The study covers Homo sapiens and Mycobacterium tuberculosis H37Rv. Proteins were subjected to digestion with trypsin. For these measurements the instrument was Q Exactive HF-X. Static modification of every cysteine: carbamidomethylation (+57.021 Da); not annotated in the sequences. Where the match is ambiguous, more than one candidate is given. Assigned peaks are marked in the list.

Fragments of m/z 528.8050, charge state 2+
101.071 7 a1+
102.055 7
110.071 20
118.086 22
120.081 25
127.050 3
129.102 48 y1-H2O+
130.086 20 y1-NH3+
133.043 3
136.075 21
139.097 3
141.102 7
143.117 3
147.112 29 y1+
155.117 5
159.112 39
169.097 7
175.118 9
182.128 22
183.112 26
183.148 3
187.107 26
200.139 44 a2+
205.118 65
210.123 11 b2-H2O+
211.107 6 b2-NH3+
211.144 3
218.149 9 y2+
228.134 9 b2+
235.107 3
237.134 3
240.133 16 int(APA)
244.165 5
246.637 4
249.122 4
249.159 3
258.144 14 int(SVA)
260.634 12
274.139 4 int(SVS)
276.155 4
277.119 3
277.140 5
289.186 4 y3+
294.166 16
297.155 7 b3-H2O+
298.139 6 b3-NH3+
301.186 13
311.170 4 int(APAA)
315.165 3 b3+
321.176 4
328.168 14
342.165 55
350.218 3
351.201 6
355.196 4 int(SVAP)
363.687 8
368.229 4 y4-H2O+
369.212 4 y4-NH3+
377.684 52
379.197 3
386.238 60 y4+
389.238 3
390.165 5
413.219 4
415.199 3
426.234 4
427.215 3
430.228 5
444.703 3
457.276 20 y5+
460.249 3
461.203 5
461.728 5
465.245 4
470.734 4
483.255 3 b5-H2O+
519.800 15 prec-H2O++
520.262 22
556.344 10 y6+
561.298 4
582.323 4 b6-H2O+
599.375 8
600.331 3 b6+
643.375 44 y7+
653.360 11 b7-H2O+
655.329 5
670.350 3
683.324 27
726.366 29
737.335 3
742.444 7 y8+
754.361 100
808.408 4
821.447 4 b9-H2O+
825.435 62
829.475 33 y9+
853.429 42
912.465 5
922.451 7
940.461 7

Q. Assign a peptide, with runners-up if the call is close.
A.
  QVSVSVAPAAK - 99%

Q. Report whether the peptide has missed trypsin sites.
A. Missed sites: 0.

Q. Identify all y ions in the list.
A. y1, y2, y3, y4, y5, y6, y7, y8 and y9.

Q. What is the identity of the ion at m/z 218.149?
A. The peak at m/z 218.149 belongs to y2+, i.e. the last 2 residues (AK), charge 1+.